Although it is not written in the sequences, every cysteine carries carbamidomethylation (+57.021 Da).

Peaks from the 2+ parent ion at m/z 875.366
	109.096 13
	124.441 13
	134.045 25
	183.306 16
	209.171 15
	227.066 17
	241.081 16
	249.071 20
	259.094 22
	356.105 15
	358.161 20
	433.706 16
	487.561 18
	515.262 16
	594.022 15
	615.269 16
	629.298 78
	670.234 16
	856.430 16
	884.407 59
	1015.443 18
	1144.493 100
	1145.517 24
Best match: ERQTNPSAMEVEEDD (confidence 0.99)
PTMs: none | Formula: C68H108N20O32S | Monoisotopic mass: 1748.7159 Da | Bonds covered: 7 of 14 | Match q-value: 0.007 | Organism: Homo sapiens | Observed mass: 1748.717 Da | Termini: one end was not made by the enzyme
Identified fragments:
1144.493 b10
629.298 b5
884.407 b8
134.045 y1
259.094 internal EE
358.161 internal EVE
249.071 y2
1015.443 b9
856.430 a8
241.081 internal EE-H2O
515.262 b4
433.706 b8-H2O(2+)

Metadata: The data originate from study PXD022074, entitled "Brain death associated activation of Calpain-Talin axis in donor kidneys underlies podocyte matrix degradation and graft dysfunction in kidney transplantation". organism=Homo sapiens. Experimental condition: run type: fraction series; material: kidney cortex biopsy, pooled; fraction: gel slice 08. Proteins were subjected to digestion with trypsin. Acquisition was done on Q Exactive HF.